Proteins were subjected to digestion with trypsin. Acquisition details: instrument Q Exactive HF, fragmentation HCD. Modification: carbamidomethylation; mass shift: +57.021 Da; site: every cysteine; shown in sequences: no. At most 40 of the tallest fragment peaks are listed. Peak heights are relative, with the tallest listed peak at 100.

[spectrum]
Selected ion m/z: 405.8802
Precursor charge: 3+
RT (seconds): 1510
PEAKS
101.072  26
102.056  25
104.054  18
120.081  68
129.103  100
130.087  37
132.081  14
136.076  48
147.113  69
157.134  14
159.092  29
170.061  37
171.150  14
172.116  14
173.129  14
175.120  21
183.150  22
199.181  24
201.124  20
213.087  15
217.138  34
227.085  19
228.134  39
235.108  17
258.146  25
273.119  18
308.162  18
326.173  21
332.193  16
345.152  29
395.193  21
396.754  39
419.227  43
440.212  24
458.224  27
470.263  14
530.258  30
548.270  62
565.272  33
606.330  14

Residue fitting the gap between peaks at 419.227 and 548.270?
Gap of 129.043 observed, consistent with residue mass 129.043 for glutamate (E).

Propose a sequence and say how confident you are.
ETLNPLESGQK - 99%

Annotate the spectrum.
147.113: y1
332.193: y3
419.227: y4
548.270: y5
458.224: b4
129.103: y1-H2O
130.087: y1-NH3
258.146: y2-NH3
530.258: y5-H2O
213.087: b2-H2O
326.173: b3-H2O
440.212: b4-H2O
102.056: a1
273.119: int. SGQ
101.072: immonium Q

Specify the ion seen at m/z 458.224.
Peak at m/z 458.224, assigned b4: the first 4 residues (ETLN), charge 1+.

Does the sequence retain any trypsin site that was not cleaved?
Zero.

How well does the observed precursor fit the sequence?
With a calculated m/z of 405.8787, the error comes to +3.7 ppm.